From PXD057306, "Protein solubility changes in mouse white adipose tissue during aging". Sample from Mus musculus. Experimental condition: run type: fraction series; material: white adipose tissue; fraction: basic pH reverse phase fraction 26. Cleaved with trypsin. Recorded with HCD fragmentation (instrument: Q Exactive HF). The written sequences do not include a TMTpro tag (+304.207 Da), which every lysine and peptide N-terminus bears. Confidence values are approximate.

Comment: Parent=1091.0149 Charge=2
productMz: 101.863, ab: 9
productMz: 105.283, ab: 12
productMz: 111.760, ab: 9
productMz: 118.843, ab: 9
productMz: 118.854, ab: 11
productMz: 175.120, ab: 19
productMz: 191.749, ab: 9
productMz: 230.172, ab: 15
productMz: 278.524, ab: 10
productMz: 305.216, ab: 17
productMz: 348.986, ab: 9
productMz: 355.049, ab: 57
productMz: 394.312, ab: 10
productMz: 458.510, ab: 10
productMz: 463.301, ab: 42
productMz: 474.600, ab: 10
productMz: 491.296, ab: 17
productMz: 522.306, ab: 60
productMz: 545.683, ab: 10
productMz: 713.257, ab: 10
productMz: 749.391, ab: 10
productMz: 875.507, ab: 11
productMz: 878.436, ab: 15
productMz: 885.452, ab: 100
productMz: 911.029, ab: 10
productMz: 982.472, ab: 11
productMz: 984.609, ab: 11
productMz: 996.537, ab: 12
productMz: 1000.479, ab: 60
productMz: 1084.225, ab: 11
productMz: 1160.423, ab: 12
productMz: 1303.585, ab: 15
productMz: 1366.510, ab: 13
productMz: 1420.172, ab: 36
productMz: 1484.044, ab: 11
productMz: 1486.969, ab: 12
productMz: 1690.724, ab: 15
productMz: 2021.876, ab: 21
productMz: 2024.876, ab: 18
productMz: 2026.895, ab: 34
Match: WSGNESTDDFSELSFR, 90%
Modifications: only the fixed ones | Molecular formula: C89[13C]7H138N22[15N]2O34 | Monoisotopic mass: 2179.9983 Da | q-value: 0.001
Fragment matches: 175.120 (y1); 305.216 (whole tag); 463.301 (a1); 491.296 (b1); 522.306 (y4); 749.391 (b4); 878.436 (b5); 885.452 (y7); 982.472 (y8-H2O); 1000.479 (y8); 1303.585 (y11); 1690.724 (y15)